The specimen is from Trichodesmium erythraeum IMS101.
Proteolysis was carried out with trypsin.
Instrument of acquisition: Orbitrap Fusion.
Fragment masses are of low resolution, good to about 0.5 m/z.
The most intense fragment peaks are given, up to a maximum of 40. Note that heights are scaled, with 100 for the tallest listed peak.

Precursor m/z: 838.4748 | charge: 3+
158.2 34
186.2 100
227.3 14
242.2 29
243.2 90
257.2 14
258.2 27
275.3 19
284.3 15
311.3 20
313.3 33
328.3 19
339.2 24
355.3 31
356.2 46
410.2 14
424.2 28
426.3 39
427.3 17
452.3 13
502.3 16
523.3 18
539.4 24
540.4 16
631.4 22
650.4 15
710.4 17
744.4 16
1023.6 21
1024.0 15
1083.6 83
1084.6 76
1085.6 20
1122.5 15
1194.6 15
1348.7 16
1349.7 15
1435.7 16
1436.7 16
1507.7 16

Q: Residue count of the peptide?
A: A total of 23 residues.

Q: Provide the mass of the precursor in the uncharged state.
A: 2512.403 Da, i.e. (m/z − 1.00728) × 3.

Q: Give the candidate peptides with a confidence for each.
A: NAGLLAIQILASHQPELLEQVQK, secure

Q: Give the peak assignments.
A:
b2 186.2
b3 243.2
y9 1083.6
b4 356.2
a2 158.2
y2-NH3 258.2
b4-NH3 339.2
y5 631.4
y18++ 1023.6
y2 275.3
a4 328.3
b6-NH3 523.3
y12 1435.7
y12 13C 1436.7
y4 502.3
y6 744.4
y11 1348.7
y11 13C 1349.7
y10-NH3 1194.6
y2-H2O 257.2
b5-NH3 452.3

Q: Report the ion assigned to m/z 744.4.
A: You are looking at y6 at m/z 744.4, which corresponds to the last 6 residues (LEQVQK), charge 1+.

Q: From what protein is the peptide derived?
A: N5-carboxyaminoimidazole ribonucleotide mutase (purE, Q10WB1), residues 121 to 143.